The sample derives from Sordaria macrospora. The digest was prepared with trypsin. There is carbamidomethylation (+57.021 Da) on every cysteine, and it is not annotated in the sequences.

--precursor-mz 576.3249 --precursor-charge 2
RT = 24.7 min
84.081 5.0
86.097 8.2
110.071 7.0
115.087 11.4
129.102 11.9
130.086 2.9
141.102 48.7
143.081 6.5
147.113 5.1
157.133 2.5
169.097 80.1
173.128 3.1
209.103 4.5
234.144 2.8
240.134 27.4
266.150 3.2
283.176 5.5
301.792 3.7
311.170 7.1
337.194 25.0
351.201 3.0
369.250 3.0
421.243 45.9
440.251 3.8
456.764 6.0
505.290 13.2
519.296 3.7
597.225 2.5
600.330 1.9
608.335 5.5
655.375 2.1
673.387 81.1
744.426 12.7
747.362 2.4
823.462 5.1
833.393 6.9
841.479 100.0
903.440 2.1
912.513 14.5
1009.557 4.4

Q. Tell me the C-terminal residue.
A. K, lysine.

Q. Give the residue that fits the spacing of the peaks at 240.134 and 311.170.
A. The residue matching the gap of 71.036 is alanine (A), residue mass 71.037.

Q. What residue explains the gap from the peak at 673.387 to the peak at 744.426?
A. The spacing of 71.039 matches alanine (A), whose residue mass is 71.037.

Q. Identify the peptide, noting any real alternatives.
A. AAPAPAPASLASK
Assignment confidence: very strong

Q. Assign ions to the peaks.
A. 84.081 is imm(K-NH3), 86.097 is imm(L/I), 115.087 is a2, 129.102 is y1-H2O, 130.086 is y1-NH3, 141.102 is AP-CO internal, 143.081 is b2, 147.113 is y1, 169.097 is AP internal, 234.144 is y2, 240.134 is b3, 266.150 is PAP internal, 283.176 is a4, 311.170 is b4, 337.194 is y7 2+, 421.243 is y9 2+, 440.251 is PASLA internal, 456.764 is y10 2+, 505.290 is y5, 655.375 is y7-H2O, 673.387 is y7, 744.426 is y8, 823.462 is y9-H2O, 841.479 is y9, 912.513 is y10, 1009.557 is y11

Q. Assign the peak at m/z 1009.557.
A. m/z: 1009.557 | Ion: y11 | Description: the last 11 residues (PAPAPASLASK), charge 1+